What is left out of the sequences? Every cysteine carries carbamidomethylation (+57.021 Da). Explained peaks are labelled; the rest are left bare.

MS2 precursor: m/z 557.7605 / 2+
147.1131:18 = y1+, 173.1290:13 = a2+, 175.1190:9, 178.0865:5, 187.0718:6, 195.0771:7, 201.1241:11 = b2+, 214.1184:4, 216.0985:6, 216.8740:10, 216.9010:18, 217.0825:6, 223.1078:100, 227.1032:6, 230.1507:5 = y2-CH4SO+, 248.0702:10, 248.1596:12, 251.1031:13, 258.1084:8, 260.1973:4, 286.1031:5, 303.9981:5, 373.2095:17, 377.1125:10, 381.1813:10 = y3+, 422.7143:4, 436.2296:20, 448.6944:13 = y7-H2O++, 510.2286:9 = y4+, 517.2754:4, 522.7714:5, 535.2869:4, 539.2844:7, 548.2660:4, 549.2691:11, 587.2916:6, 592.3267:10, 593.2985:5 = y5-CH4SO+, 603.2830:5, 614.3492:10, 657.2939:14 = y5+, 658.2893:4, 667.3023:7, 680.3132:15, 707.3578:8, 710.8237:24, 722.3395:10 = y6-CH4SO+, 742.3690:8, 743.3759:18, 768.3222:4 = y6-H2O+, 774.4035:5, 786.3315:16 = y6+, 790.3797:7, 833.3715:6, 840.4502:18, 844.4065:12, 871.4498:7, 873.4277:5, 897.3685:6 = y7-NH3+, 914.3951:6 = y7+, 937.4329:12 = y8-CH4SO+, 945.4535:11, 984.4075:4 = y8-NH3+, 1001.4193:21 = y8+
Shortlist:
  ISQEFESM[+15.9949]K 0.99
Modified residues: oxidation on M8; Formula: C47H75N11O18S; Theoretical neutral mass: 1113.5012 Da; Precursor mass error: +4.7 ppm; Cleavages seen: 7 of 8; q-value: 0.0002; Protein: GRIP and coiled-coil domain containing 2 (GCC2, E1BB16); Observed mass: 1113.506 Da

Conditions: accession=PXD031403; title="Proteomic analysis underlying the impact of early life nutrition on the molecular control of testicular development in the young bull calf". Origin (species): Bos taurus. Recorded for this sample: material: testes parenchyma. The protease used was trypsin. Instrument = Q Exactive; fragmentation = HCD.